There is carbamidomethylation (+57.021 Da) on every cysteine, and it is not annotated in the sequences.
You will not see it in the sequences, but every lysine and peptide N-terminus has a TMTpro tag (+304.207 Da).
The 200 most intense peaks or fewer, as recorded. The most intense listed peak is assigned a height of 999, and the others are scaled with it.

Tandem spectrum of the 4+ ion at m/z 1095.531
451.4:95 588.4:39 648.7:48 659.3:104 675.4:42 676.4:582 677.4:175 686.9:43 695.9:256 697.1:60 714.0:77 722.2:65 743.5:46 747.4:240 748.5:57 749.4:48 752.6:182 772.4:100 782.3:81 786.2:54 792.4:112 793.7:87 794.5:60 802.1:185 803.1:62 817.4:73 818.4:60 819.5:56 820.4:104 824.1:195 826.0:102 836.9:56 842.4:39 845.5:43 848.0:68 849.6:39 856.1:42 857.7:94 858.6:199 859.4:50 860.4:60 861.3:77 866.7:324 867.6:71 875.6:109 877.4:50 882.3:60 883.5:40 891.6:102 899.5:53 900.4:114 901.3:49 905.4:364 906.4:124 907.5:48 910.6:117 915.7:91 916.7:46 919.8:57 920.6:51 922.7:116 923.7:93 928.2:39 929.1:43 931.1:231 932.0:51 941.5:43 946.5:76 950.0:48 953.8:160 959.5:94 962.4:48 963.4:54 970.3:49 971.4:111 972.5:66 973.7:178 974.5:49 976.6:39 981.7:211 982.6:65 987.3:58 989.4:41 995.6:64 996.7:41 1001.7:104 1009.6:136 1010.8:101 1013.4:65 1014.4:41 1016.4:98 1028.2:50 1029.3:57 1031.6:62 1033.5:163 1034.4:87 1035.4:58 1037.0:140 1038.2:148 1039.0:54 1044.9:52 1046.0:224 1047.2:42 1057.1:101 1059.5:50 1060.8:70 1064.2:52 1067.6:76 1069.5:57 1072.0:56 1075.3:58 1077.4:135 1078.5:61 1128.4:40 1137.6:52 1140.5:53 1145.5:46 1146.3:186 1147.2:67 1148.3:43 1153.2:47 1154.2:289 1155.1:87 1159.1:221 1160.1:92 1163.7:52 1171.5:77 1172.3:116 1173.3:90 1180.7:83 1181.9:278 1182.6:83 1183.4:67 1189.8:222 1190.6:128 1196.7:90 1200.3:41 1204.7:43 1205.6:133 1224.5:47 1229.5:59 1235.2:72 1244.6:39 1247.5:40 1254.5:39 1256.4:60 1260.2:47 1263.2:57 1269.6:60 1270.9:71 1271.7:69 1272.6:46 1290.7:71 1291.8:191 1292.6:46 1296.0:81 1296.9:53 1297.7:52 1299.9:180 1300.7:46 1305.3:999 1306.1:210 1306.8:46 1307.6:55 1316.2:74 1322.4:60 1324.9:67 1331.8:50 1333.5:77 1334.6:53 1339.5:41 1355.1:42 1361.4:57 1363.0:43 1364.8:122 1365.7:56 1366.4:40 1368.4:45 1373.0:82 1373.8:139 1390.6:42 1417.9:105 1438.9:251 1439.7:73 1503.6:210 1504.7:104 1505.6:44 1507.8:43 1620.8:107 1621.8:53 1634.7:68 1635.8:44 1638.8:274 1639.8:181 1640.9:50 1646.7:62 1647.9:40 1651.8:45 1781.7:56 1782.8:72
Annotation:
y1 +K	451.4
y2 +H	588.4
y3 +A	659.3
y4 +L	772.4
y9	1296.0
y11 2+ +CM[Oxidation]	802.1
y13 2+ +EE	931.1
y14 2+ +T	981.7
y15 2+ +E	1046.0
y17 2+ +TD	1154.2
y18 2+ +A	1189.8
y20 2+ +GY	1299.9
y22 2+ +MF	1438.9
y29 3+	1159.1
b4	792.4
b5 +I	905.4
b7 +GA	1033.5
b9 +GD	1205.6
b10 +Q	1333.5
b11 +G	1390.6
b12 +L	1503.6
b13 +M	1634.7
b14 +F	1781.7
b17 2+ +GYA	1037.0
b27-H2O 2+	1638.8
y12 2+ or y20 3+	866.7
y24 3+ or b7-NH3	1016.4
y8-H2O or y18-H2O 2+	1180.7
b5 M+1	906.4
b7 M+1	1034.4
y9 M+1	1296.9
b10 M+1	1334.6
b12 M+1	1504.7
b13 M+1	1635.8
b14 M+1	1782.8
Match: NEEDIGAGDQGLMFGYATDETEECM[Oxidation]PLTIVLAHK, probability 98%
PTMs: oxidation on M25; Formula: C176[13C]14H298N42[15N]4O65S3; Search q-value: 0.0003; Protein: S-adenosylmethionine synthase isoform type-2 (MAT2A, P31153); Taxon: Homo sapiens; Precursor neutral mass: 4378.095 Da

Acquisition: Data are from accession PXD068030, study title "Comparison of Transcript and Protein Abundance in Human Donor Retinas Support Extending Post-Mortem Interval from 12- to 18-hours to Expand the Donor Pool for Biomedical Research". The sample was obtained from Homo sapiens. Sample conditions: material: retina (macular punch inferior to fovea); mixed in multiplex: post-mortem interval 12 h and 18 h, 7 donors; fraction: high pH fraction 25% acetonitrile. Protein cleavage by trypsin. Mass spectrometer: Orbitrap Eclipse. Fragmentation method: CID. Expect fragment mass errors of up to 0.5 m/z.